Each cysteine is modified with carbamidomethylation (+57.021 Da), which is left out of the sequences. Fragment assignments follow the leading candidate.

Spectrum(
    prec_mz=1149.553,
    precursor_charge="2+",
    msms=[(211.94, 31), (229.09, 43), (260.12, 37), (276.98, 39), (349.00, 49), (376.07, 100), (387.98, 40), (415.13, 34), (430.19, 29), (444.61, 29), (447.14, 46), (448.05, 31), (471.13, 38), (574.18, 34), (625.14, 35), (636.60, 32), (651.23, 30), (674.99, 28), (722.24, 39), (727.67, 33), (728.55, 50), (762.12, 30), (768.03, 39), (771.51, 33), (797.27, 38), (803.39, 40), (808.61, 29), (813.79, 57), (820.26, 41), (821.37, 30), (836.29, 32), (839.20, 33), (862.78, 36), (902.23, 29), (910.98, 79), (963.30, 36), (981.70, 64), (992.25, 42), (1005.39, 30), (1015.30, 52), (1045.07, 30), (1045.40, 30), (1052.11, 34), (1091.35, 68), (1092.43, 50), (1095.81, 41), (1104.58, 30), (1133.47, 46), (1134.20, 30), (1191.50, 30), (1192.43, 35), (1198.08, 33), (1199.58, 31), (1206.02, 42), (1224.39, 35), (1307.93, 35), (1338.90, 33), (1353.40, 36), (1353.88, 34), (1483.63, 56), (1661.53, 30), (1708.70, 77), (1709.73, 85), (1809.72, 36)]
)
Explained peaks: 447.14 y4, 820.26 y7 +MEL, 1091.35 y10 +GTL, 1353.40 y12 +YV, 1708.70 y15 +PEE, 1809.72 y16 +T, 229.09 b2 +VE, 376.07 b3 +M[+15.9949], 430.19 y4-NH3, 471.13 b4-H2O, 1092.43 y10 M+1, 1709.73 y15 M+1
Best candidate: VEM[+15.9949]ITPEEYVGTLMELGQSR (prob. 90%)
Calculated mass: 2297.0919 Da
Cleavages seen: 8 of 19
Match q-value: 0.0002
Protein: Elongation factor 4 (lepA, Q112D2)
Location: 411-430
Organism: Trichodesmium erythraeum
Observed mass: 2297.091 Da
Residues the ladder does not order: V1-E2, P6-E8, Y9-V10, G11-L13, M14-L16, G17-R20

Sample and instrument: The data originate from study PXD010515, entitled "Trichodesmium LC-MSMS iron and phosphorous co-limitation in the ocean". The sample analysed here came from Trichodesmium erythraeum IMS101. Conditions of this sample: strain: IMS101. Cleaved with trypsin. Tandem mass spectra were obtained on Orbitrap Fusion. Fragment m/z values are accurate only to about 0.5.